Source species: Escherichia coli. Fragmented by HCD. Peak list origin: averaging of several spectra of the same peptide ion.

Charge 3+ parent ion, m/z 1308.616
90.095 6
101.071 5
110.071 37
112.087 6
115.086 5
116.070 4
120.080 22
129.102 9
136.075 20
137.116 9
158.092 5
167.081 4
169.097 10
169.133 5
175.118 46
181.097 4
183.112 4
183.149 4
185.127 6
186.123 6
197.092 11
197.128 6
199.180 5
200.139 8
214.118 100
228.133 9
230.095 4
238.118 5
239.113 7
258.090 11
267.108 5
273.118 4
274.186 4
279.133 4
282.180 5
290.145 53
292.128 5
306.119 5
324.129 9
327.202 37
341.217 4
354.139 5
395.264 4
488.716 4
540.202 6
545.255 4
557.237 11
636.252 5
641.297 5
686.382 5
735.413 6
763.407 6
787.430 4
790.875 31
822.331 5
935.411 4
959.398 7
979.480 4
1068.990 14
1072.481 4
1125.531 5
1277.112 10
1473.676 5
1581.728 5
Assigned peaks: 175.118 -> y1 | 290.145 -> y2 | 488.716 -> y8^2 | 545.255 -> y9^2 | 790.875 -> y13^2 | 1068.990 -> y18^2 | 1125.531 -> y19^2 | 1277.112 -> y22^2 | 214.118 -> b2 | 327.202 -> b3 | 763.407 -> b7 | 979.480 -> b9 | 158.092 -> y1-17 | 273.118 -> y2-17 | 641.297 -> y5-17 | 959.398 -> y8-17 | 1072.481 -> y9-17 | 197.092 -> b2-17 | 186.123 -> a2 | 735.413 -> a7 | 169.097 -> AP internal | 185.127 -> AI internal | 200.139 -> NL-28 internal | 228.133 -> NL internal | 230.095 -> PC(+57.02)-28 internal | 239.113 -> HT internal | 258.090 -> PC(+57.02) internal | 267.108 -> EH internal | 292.128 -> YQ internal | 306.119 -> GEH-18 internal | 324.129 -> GEH internal | 341.217 -> NLI internal | 354.139 -> HTD internal | 557.237 -> PC(+57.02)AID internal | 101.071 -> imm Q | 110.071 -> imm H | 112.087 -> imm R-17 | 120.080 -> imm F | 136.075 -> imm Y
Peptide: VNLIGEHTDYNDGFVLPC(+57.02)AIDYQTVISC(+57.02)APRDDR
Chance of being right: 90%
Modified residues: carbamidomethylation on C18 and carbamidomethylation on C28; Monoisotopic mass: 3922.8254 Da; Explained intensity: 81%; Protein match: Galactokinase (galK, P0A6T3); Protein's organism: Escherichia coli